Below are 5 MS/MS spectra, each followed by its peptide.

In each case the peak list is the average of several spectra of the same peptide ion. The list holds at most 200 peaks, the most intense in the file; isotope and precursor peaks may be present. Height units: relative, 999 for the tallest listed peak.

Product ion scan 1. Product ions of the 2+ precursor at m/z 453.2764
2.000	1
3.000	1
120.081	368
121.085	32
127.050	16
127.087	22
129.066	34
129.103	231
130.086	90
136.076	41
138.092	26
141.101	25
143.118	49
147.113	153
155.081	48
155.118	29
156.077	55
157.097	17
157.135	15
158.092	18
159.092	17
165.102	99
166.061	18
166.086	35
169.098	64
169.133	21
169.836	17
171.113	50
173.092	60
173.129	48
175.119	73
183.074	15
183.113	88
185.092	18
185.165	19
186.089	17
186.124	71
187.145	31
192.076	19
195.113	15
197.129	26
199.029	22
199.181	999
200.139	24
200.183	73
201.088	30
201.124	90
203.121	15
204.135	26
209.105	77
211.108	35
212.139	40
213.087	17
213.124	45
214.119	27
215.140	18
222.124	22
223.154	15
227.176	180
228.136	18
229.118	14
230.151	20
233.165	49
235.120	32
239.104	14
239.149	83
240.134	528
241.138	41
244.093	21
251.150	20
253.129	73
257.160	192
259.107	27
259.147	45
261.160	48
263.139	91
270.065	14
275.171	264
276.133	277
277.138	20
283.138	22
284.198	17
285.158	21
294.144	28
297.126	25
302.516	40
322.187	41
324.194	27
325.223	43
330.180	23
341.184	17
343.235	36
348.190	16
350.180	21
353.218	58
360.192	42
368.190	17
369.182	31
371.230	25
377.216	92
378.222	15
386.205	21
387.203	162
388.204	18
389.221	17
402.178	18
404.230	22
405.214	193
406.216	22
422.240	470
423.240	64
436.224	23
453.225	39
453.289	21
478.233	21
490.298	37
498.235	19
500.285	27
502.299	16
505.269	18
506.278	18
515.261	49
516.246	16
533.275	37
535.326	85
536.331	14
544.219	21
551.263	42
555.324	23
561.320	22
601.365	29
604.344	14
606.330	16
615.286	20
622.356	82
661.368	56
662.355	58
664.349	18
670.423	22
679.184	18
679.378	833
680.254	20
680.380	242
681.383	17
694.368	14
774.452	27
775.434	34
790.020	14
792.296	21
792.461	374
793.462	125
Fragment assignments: 147.113 [y1] | 275.171 [y2] | 422.240 [y3] | 535.326 [y4] | 622.356 [y5] | 679.378 [y6] | 792.461 [y7] | 227.176 [b2] | 284.198 [b3] | 371.230 [b4] | 129.103 [y1-H2O] | 130.086 [y1-NH3] | 257.160 [y2-H2O] | 404.230 [y3-H2O] | 405.214 [y3-NH3] | 604.344 [y5-H2O] | 661.368 [y6-H2O] | 662.355 [y6-NH3] | 774.452 [y7-H2O] | 775.434 [y7-NH3] | 353.218 [b4-H2O] | 199.181 [a2] | 343.235 [a4] | 143.118 [internal-LG-CO] | 171.113 [internal-LG] | 173.129 [internal-SI-CO] | 183.113 [internal-SI-H2O] | 201.124 [internal-SI] | 233.165 [internal-IF-CO] | 261.160 [internal-IF] | 276.133 [internal-FQ] | 330.180 [internal-SIF-H2O] | 348.190 [internal-SIF] | 389.221 [internal-IFQ] | 120.081 [imm F] | 121.085 [imm F isotope] | 200.183 [a2 isotope] | 277.138 [internal-FQ isotope] | 406.216 [y3-NH3 isotope] | 423.240 [y3 isotope] | 536.331 [y4 isotope] | 680.380 [y6 isotope] | 681.383 [y6 2nd isotope] | 793.462 [y7 isotope]
Proposed peptide: ILGSIFQK
Match confidence: very high, 99%
Alternative assignments: none found

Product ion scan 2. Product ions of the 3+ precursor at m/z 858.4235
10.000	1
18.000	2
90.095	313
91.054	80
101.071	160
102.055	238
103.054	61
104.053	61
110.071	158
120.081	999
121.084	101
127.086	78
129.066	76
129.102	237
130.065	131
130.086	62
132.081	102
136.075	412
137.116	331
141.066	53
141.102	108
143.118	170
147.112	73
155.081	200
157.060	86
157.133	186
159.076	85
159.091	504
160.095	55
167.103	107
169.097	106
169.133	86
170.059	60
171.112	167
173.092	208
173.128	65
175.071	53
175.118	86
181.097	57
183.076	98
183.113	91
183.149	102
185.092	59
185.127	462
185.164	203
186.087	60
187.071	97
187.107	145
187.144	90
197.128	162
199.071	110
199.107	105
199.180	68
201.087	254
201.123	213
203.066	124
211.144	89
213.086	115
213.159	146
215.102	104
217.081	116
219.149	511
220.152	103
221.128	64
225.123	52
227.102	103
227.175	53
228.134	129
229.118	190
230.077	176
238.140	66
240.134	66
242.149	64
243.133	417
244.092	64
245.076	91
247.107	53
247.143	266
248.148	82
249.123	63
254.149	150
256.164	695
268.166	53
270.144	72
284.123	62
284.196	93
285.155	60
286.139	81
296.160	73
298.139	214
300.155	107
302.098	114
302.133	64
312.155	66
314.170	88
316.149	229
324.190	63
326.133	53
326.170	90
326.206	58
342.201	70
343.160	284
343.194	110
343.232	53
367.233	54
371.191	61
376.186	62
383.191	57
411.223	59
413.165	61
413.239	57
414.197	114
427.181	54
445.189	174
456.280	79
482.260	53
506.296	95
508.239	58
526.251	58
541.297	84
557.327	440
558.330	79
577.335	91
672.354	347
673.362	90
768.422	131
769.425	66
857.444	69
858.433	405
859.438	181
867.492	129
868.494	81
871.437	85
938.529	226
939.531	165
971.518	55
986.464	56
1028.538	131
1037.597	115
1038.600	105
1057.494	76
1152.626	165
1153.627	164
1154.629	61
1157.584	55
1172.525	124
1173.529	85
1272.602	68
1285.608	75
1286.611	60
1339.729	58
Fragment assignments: 185.127 [y1] | 256.164 [y2] | 343.194 [y3] | 456.280 [y4] | 557.327 [y5] | 672.354 [y6] | 971.518 [y8] | 1028.538 [y9] | 1157.584 [y10] | 1272.602 [y11] | 201.087 [b2] | 314.170 [b3] | 326.170 [y3-NH3] | 183.076 [b2-H2O] | 296.160 [b3-H2O] | 526.251 [b5-H2O] | 102.055 [a1] | 173.092 [a2] | 858.433 [prec+++] | 300.155 [internal-EGL] | 302.098 [internal-DEG] | 104.053 [imm M] | 120.081 [imm F] | 159.091 [imm W] | 121.084 [imm F isotope] | 160.095 [imm W isotope] | 558.330 [y5 isotope] | 673.362 [y6 isotope]
Proposed peptide: EALETFMK(+8.01)ETIDEGLWDTLSAR(+10.01)
Match confidence: high, 90%
Alternative assignments: none found

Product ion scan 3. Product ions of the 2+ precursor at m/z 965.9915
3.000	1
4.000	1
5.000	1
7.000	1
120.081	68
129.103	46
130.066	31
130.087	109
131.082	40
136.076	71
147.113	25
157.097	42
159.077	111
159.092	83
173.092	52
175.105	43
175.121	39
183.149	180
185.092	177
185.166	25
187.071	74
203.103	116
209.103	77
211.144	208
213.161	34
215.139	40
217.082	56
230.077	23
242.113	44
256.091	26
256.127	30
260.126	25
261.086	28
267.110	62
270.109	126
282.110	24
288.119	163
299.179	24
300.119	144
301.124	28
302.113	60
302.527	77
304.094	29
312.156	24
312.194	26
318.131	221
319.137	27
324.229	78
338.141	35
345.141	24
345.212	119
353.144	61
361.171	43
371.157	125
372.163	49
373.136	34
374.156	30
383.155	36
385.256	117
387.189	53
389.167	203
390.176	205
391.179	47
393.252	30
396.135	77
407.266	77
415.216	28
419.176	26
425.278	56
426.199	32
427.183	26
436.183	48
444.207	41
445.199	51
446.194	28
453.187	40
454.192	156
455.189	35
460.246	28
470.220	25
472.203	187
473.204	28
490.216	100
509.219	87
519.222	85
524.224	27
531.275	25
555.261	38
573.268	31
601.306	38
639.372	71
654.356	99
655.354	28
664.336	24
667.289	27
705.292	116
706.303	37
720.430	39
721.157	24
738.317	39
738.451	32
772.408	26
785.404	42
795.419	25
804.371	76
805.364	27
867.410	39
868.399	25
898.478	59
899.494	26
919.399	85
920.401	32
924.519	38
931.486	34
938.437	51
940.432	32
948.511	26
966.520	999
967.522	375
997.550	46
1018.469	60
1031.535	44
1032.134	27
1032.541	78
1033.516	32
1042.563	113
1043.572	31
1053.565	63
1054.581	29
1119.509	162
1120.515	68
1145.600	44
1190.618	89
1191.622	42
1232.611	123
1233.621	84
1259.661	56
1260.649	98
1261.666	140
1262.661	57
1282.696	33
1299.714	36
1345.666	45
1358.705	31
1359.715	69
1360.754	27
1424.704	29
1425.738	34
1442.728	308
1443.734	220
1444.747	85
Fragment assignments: 147.113 [y1] | 345.212 [y3] | 460.246 [y4] | 531.275 [y5] | 772.408 [y7] | 1031.535 [y10] | 1259.661 [y12] | 1358.705 [y13] | 159.077 [b2] | 387.189 [b4] | 573.268 [b5] | 129.103 [y1-H2O] | 130.087 [y1-NH3] | 555.261 [b5-H2O] | 131.082 [a2] | 159.092 [imm W]
Proposed peptide: SALDWVDITSALQADPTK
Match confidence: high, 90%
Alternative assignments: none found

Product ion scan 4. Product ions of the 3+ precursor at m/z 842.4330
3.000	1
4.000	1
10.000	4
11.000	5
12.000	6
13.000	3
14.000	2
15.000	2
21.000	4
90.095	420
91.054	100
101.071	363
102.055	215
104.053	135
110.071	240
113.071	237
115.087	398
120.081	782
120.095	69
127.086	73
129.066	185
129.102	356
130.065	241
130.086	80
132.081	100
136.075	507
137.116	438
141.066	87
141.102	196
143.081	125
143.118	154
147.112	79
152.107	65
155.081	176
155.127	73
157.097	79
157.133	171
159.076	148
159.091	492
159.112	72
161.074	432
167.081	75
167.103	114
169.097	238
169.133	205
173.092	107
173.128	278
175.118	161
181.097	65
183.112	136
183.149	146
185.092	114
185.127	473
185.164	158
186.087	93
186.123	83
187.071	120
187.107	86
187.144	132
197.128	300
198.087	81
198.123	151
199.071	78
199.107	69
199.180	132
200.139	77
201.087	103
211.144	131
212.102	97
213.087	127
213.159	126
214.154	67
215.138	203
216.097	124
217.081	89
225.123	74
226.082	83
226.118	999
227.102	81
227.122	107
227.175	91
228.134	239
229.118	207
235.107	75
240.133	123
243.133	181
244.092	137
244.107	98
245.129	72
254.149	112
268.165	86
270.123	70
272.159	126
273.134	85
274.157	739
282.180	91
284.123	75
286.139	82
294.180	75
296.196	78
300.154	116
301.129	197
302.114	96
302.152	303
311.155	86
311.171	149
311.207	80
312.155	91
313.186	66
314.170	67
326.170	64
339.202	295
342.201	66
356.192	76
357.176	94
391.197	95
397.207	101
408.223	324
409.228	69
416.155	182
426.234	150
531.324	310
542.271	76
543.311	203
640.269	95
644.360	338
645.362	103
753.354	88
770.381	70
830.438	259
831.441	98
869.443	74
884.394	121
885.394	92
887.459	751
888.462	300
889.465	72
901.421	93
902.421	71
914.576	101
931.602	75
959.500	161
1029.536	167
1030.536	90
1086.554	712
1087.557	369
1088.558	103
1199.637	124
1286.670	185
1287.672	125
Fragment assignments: 185.127 [y1] | 272.159 [y2] | 543.311 [y5] | 644.360 [y6] | 830.438 [y7] | 887.459 [y8] | 1029.536 [y10] | 1086.554 [y11] | 1199.637 [y12] | 1286.670 [y13] | 129.066 [b2] | 356.192 [b4] | 542.271 [b5] | 770.381 [b7] | 901.421 [b8] | 254.149 [y2-H2O] | 311.171 [y3-H2O] | 312.155 [y3-NH3] | 314.170 [y6-NH3++] | 869.443 [y8-H2O] | 640.269 [b6-NH3] | 753.354 [b7-NH3] | 884.394 [b8-NH3] | 101.071 [a2] | 214.154 [a3] | 313.186 [internal-IGAA] | 339.202 [internal-PQI] | 416.155 [internal-NWD] | 426.234 [internal-PQIS] | 104.053 [imm M] | 159.091 [imm W] | 645.362 [y6 isotope] | 831.441 [y7 isotope] | 885.394 [b8-NH3 isotope] | 888.462 [y8 isotope] | 889.465 [y8 2nd isotope] | 902.421 [b8 isotope] | 1030.536 [y10 isotope] | 1087.557 [y11 isotope] | 1088.558 [y11 2nd isotope] | 1287.672 [y13 isotope]
Proposed peptide: GAINWDLMPQISIGAAGWTTLGSR(+10.01)
Match confidence: very high, 99%
Alternative assignments: none found

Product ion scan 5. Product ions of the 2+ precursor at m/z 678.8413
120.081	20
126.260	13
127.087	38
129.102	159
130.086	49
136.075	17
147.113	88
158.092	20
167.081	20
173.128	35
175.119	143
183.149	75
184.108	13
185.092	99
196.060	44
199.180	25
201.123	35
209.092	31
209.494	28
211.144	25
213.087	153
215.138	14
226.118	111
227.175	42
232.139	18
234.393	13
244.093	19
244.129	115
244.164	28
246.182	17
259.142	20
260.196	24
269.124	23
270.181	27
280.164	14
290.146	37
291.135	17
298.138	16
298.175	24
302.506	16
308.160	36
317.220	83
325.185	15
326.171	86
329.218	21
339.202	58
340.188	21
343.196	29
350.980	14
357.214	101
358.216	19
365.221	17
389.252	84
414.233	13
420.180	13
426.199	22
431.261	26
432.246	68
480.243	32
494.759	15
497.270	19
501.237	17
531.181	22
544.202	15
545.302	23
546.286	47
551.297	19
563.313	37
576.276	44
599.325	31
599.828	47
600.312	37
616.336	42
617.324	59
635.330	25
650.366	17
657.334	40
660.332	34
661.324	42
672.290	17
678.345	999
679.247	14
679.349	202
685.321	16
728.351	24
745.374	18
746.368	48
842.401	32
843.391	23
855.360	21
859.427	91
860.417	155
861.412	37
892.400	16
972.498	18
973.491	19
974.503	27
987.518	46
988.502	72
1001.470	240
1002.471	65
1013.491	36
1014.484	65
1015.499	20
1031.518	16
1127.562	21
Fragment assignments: 147.113 [y1] | 260.196 [y2] | 317.220 [y3] | 431.261 [y4] | 545.302 [y5] | 616.336 [y6] | 745.374 [y7] | 859.427 [y8] | 1031.518 [y9] | 213.087 [b2] | 326.171 [b3] | 129.102 [y1-H2O] | 130.086 [y1-NH3] | 414.233 [y4-NH3] | 599.325 [y6-NH3] | 728.351 [y7-NH3] | 842.401 [y8-NH3] | 1013.491 [y9-H2O] | 1014.484 [y9-NH3] | 1127.562 [y10-NH3] | 308.160 [b3-H2O] | 480.243 [b4-H2O] | 185.092 [a2] | 298.175 [a3] | 497.270 [internal-PIK(+43.99)N] | 843.391 [y8-NH3 isotope] | 1015.499 [y9-NH3 isotope]
Proposed peptide: DPIK(+43.99)NEANNGLK
Match confidence: very high, 99%
Alternative assignments: none found

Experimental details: Organism(s): Escherichia coli. Ion dissociation was performed by HCD.